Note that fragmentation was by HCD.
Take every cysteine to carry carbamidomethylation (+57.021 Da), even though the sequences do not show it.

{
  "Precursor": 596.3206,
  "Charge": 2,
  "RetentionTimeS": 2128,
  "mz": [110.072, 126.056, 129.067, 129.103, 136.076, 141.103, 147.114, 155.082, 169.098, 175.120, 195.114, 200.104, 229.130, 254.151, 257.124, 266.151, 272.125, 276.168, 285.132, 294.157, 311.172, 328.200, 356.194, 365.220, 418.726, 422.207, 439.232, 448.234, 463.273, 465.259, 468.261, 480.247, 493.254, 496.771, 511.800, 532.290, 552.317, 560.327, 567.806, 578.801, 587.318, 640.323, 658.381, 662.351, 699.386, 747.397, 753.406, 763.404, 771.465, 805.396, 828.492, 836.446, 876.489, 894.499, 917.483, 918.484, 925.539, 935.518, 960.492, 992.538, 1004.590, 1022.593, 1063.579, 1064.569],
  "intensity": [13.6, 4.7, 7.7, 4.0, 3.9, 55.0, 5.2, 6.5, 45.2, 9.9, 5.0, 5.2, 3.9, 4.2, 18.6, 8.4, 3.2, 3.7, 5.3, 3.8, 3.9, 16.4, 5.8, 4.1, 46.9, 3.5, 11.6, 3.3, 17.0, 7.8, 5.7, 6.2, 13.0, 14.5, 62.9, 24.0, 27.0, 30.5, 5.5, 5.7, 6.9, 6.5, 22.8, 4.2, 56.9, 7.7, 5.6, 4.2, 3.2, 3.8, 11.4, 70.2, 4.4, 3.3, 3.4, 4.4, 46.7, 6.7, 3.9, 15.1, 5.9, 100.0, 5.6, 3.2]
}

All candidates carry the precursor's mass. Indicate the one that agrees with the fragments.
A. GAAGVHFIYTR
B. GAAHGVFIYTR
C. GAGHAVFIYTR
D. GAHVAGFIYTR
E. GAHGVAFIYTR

A, peptide GAAGVHFIYTR.

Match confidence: confident, 99%
Interpreted peaks:
  175.120 y(1)
  276.168 y(2)
  439.232 y(3)
  552.317 y(4)
  699.386 y(5)
  836.446 y(6)
  418.726 y(6)^2+
  935.518 y(7)
  468.261 y(7)^2+
  992.538 y(8)
  496.771 y(8)^2+
  1063.579 y(9)
  532.290 y(9)^2+
  567.806 y(10)^2+
  129.067 b(2)
  200.104 b(3)
  257.124 b(4)
  356.194 b(5)
  493.254 b(6)
  640.323 b(7)
  753.406 b(8)
  422.207 y(3)-17
  918.484 y(7)-17
  229.130 a(4)
  328.200 a(5)
  465.259 a(6)
  587.318 precursor-18^2+
  294.157 int GVH
  110.072 Imm-H
  136.076 Imm-Y